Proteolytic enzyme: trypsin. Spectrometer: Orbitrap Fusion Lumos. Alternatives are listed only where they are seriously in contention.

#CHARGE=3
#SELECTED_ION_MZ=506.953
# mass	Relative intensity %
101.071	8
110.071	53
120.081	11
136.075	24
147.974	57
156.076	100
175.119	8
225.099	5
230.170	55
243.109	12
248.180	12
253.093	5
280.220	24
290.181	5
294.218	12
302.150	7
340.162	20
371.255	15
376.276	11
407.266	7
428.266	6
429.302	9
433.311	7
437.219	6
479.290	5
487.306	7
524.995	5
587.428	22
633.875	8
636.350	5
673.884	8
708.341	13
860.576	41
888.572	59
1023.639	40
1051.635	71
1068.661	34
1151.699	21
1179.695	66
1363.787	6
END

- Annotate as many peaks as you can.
  156.076 y_1+ +H, 243.109 y_2+ +S, 340.162 y_3+ +P, 587.428 b_1+ +[+229.1629]-K[+229.1629], 294.218 b_1++, 371.255 b_3++ +PG, 888.572 b_4+ +F, 1051.635 b_5+ +Y, 1179.695 b_6+ +Q, 1363.787 b_8+ +PS, 225.099 y_2-H2O+, 673.884 b_8-NH3++, 860.576 a_4+, 1023.639 a_5+, 1151.699 a_6+, 302.150 PGF internal, 101.071 immonium Q, 110.071 immonium H, 120.081 immonium F, 136.075 immonium Y, 230.170 tag ion

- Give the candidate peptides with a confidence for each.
  [+229.1629]-K[+229.1629]PGFYQPSH
Est. probability: 99%

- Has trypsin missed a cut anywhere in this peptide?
  There are none.

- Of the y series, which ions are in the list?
  y1, y2 and y3.